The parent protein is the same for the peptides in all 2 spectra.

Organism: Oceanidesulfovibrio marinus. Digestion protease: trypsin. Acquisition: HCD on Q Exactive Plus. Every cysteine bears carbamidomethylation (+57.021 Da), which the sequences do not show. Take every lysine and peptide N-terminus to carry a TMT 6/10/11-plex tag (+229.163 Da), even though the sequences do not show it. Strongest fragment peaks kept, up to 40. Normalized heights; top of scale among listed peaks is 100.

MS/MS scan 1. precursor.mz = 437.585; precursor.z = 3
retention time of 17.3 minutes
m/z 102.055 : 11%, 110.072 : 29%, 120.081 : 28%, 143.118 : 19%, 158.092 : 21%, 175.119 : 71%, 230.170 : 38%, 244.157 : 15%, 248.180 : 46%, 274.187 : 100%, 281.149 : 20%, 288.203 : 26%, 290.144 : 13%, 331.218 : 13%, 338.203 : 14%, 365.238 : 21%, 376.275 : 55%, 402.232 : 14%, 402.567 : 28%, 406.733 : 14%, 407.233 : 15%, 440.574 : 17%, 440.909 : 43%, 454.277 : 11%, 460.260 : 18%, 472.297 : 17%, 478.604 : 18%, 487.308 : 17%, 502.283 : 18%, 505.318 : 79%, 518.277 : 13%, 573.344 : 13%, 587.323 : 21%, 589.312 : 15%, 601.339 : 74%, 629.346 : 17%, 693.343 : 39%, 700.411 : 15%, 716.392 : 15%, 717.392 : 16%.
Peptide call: TM(ox)TGGIEK
Est. probability: 0.99
Alternatives: none in contention
Peak assignments:
102.055,imm E
230.170,whole tag
244.157,y2-18^2+
331.218,b1
376.275,y1
487.308,y2-18
505.318,y2
629.346,b5-64
693.343,b5

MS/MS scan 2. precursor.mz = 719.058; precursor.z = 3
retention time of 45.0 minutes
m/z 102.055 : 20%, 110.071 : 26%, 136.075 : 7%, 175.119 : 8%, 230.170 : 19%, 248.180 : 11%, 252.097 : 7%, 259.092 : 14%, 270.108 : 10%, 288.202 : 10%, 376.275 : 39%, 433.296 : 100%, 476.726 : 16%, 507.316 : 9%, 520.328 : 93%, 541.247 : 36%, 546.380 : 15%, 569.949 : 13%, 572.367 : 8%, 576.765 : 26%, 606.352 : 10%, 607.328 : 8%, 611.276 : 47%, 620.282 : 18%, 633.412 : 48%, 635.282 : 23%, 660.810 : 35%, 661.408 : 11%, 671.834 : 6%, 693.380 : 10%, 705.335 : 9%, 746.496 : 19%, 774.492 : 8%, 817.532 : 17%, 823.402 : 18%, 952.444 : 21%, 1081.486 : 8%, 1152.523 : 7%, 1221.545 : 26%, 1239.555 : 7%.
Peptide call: VYDSEEEASVAILSGK
Est. probability: 0.99
Alternatives: none in contention
Peak assignments:
102.055,imm E
136.075,imm Y
230.170,whole tag
259.092,int(EE)
376.275,y1
433.296,y2
520.328,y3
607.328,b3
633.412,y4
746.496,y5
817.532,y6
823.402,b5
952.444,b6
1081.486,b7
1152.523,b8
1221.545,b9-18
1239.555,b9

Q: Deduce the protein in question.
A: Dihydroxy-acid dehydratase (ilvD, A0A6P1ZKK4).

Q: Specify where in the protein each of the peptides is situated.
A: TMTGGIEK (5-12), VYDSEEEASVAILSGK (407-422).

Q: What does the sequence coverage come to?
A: 24 of 559 residues, which is 4%.